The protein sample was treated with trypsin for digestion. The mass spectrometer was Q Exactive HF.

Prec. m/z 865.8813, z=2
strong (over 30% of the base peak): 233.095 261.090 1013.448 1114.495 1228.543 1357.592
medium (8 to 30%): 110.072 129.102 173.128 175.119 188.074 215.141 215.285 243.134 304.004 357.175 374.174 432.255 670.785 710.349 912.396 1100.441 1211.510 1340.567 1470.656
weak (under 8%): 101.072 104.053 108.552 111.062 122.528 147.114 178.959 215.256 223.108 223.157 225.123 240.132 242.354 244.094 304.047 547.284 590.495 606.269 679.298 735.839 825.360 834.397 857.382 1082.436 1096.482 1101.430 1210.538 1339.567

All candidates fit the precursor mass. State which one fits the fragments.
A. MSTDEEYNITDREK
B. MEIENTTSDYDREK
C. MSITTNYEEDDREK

MEIENTTSDYDREK, candidate B.

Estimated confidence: 0.99
What each peak is: 104.053 (imm M); 129.102 (y1-H2O); 147.114 (y1); 225.123 (int EI-H2O); 233.095 (a2); 243.134 (int EI); 244.094 (int EN); 261.090 (b2); 357.175 (int IEN); 374.174 (b3); 432.255 (y3); 547.284 (y4); 606.269 (y10-NH3++); 670.785 (y11-NH3++); 679.298 (y11++); 710.349 (y5); 735.839 (y12++); 825.360 (y6); 857.382 (precursor-NH3++); 912.396 (y7); 1013.448 (y8); 1096.482 (y9-H2O); 1114.495 (y9); 1210.538 (y10-H2O); 1211.510 (y10-NH3); 1228.543 (y10); 1339.567 (y11-H2O); 1340.567 (y11-NH3); 1357.592 (y11); 1470.656 (y12)